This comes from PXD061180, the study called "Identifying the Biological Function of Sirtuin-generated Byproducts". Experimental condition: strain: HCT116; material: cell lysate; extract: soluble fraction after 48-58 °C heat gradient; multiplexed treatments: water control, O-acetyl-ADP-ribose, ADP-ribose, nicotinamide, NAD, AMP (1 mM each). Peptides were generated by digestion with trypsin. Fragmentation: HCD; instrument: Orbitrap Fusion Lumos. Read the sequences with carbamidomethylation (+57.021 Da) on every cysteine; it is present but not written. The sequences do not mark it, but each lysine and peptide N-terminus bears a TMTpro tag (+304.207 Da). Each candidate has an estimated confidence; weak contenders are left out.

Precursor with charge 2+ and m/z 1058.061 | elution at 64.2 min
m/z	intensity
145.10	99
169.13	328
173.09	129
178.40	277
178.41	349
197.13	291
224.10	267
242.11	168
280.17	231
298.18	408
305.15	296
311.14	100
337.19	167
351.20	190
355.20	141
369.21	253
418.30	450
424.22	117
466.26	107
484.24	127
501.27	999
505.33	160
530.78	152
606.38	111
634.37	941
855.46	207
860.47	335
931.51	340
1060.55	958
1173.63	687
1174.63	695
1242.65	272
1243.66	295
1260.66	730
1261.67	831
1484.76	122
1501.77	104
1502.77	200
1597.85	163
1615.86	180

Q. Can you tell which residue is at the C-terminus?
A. Asparagine (N).

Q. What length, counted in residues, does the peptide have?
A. 18 residues.

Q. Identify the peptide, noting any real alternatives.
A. ISEPEAEISPGSLPVTAN (near certain)

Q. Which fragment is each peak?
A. 305.15 y3 | 501.27 y5 | 855.46 y9 | 418.30 b1 | 505.33 b2 | 634.37 b3 | 860.47 b5 | 931.51 b6 | 1060.55 b7 | 1173.63 b8 | 1260.66 b9 | 1501.77 b12 | 484.24 y5-17 | 1242.65 b9-18 | 606.38 a3 | 145.10 int TA-28 | 169.13 int PV-28 | 173.09 int TA | 197.13 int PV | 224.10 int SPG-18 | 242.11 int SPG | 280.17 int ISP-18 | 298.18 int ISP | 355.20 int ISPG | 369.21 int PVTA | 1174.63 b8 13C | 1243.66 b9-18 13C | 1261.67 b9 13C